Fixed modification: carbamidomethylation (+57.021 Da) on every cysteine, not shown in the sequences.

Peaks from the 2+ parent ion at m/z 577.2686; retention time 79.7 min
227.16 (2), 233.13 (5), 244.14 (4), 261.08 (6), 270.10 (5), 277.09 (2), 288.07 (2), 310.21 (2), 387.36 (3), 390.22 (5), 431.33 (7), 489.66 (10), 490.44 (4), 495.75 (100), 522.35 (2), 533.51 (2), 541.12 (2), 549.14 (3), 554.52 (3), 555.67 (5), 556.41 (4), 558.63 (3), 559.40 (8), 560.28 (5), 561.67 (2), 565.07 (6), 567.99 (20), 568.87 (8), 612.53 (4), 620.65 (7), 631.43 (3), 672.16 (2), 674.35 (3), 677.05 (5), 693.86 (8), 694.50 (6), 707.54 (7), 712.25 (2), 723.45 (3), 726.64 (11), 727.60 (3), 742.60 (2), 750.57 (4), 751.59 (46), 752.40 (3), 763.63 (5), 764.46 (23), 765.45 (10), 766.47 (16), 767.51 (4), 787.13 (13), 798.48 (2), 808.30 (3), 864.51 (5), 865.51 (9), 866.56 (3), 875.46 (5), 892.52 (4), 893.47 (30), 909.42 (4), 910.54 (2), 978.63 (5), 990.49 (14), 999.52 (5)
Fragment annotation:
431.33,y(3)
764.46,y(6)
893.47,y(7)
990.49,y(8)
495.75,y(8)^2+
261.08,b(2)
390.22,b(3)
723.45,b(6)
999.52,b(8)
875.46,y(7)-H2O
233.13,a(2)
765.45,y(6) M+1
Best hit: YPEGFEFEK[Label:13C(6)15N(2)]
Confidence: very high, 99%
Mods: a heavy SILAC label on K9; Elemental formula: C49[13C]6H72N8[15N]2O17; Theoretical neutral mass: 1152.5219 Da; Precursor mass error: +0.7 ppm; Share of listed intensity explained: 42%; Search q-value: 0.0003; Stretches of unproven order: G4-E6, F7-E8

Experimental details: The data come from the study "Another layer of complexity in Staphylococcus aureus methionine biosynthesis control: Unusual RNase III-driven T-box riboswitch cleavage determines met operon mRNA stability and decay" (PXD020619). Origin (species): Staphylococcus aureus subsp. aureus str. Newman. Digestion: trypsin. These are CID spectra. Expect fragment mass errors of up to 0.5 m/z.